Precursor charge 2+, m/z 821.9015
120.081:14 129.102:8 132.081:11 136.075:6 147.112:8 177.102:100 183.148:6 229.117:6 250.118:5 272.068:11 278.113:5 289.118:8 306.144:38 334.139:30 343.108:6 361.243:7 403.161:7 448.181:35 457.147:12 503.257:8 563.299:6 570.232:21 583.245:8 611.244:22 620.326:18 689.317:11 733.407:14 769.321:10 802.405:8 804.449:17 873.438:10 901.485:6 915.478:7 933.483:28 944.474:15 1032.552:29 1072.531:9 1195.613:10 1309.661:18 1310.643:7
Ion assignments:
a1: 177.102
a2: 306.144
b3: 448.181
b2: 334.139
y10: 1032.552
y9: 933.483
b4: 611.244
y6: 620.326
y12: 1309.661
y8: 804.449
Imm-F: 120.081
y7: 733.407
y11: 1195.613
y1: 147.112
a4: 583.245
y1-H2O: 129.102
y9-H2O: 915.478
y3: 361.243
int. VE: 229.117
y5: 563.299
Imm-Y: 136.075
int. NY: 278.113
int. NY-CO: 250.118
Rank 1: [+57.0215]-FENYVEALGSDTIK
Confidence: 60%
Alternative assignments: FE[+57.0215]NYVEALGSDTIK (15%)

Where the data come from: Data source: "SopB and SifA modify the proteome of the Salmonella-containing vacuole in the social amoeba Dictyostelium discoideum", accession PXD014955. Species in the dataset: Dictyostelium discoideum and Salmonella enterica subsp. enterica serovar Typhimurium str. 14028S. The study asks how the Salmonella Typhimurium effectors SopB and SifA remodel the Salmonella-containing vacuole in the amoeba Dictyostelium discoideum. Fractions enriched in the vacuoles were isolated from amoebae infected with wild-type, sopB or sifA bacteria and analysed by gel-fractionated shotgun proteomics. The digestion used trypsin. The instrument in this experiment was Q Exactive; ions were fragmented by HCD.